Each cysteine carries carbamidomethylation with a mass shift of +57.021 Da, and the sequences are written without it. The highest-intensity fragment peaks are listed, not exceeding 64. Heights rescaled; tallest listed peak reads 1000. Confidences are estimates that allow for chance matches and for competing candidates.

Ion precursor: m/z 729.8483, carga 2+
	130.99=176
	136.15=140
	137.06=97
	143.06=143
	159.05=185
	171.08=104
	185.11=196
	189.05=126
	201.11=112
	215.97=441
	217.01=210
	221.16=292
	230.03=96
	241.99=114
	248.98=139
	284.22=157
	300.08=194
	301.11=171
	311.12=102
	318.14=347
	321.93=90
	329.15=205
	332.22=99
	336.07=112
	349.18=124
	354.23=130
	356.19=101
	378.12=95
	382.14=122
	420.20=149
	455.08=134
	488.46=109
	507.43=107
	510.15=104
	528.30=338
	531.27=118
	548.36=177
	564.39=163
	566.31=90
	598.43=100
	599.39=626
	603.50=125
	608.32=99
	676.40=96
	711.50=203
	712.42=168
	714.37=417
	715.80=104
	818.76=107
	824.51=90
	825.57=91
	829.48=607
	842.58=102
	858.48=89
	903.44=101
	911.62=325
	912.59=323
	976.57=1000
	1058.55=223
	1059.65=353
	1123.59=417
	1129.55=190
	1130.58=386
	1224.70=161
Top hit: FSTFFDDAPVFR(+10), 0.99
Chemical formula: C64[13C]6H93N11[15N]4O19
Error: -2.4 ppm
Explained intensity: 35%
Backbone bonds with an ion: 9 of 11
Taxon: Homo sapiens
Neutral mass: 1457.682 Da
Stretches of unproven order: F1-S2, P9-V10
Interpreted peaks: 185.11 [y1], 318.14 [b3-18], 332.22 [y2], 336.07 [b3], 528.30 [y4], 599.39 [y5], 714.37 [y6], 829.48 [y7], 903.44 [a8], 976.57 [y8], 1123.59 [y9], 1224.70 [y10]

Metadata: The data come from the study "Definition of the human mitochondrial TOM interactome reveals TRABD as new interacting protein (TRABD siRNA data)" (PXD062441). Organism(s): Homo sapiens. The sample: strain: HEK293 Flp-In T-REx; material: whole cell lysate; medium: SILAC DMEM high glucose with 10% dialyzed FBS; time: 72 h after siRNA transfection; silac mix: TRABD siRNA versus non-targeting siRNA. Protein cleavage by trypsin. Fragmentation: HCD; instrument: Orbitrap Ascend. Fragment tolerance: 0.5 m/z.